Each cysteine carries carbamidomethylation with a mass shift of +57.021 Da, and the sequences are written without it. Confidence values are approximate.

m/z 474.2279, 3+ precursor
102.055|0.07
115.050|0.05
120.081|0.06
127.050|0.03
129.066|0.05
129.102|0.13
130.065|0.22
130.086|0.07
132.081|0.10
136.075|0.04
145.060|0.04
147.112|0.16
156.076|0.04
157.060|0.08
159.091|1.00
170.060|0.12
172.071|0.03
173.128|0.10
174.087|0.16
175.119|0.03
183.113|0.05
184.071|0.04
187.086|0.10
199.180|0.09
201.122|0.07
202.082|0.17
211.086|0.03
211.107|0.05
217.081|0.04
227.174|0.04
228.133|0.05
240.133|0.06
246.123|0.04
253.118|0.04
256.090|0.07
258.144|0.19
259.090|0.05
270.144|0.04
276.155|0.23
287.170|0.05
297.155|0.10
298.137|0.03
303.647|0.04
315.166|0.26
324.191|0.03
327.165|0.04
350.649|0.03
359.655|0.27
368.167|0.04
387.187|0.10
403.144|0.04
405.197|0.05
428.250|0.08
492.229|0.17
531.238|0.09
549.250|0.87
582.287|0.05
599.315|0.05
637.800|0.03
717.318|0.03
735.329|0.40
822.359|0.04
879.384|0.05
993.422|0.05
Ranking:
1. NSLLNGSWGSEEK (confidence 99%)
Mods: none | Calculated monoisotopic mass: 1419.6630 Da | Mass error: -0.8 ppm | Backbone bonds with an ion: 11 of 12 | Source protein: Galectin-4 (LGALS4, P56470) | Observed mass: 1419.662 Da | Order taken from the database: N1-S2
Marked peaks: imm. E (102.055); internal GS-H2O (127.050); y1-H2O (129.102); y1-NH3 (130.086); internal GS (145.060); y1 (147.112); imm. W (159.091); internal NG (172.071); internal SL-CO (173.128); a2 (174.087); internal SL-H2O (183.113); b2-H2O (184.071); internal LL-CO (199.180); internal SL (201.122); b2 (202.082); internal SE (217.081); internal LL (227.174); internal LN (228.133); y2-H2O (258.144); internal EE (259.090); y2 (276.155); a3 (287.170); b3-H2O (297.155); b3-NH3 (298.137); b3 (315.166); y6-NH3²⁺ (359.655); y6²⁺ (368.167); y3-H2O (387.187); internal GSEE (403.144); y3 (405.197); b4 (428.250); y4 (492.229); y5-H2O (531.238); y5 (549.250); b6-NH3 (582.287); b6 (599.315); y6-H2O (717.318); y6 (735.329); y7 (822.359); y8 (879.384); y9 (993.422)

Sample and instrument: Species: Homo sapiens. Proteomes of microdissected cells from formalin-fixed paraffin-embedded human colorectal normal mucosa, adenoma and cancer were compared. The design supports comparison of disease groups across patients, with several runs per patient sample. Sample details: material: colorectal tissue, microdissected cells (FFPE); clinical group: adenoma. Protease for the digest: trypsin. Fragmentation technique: HCD.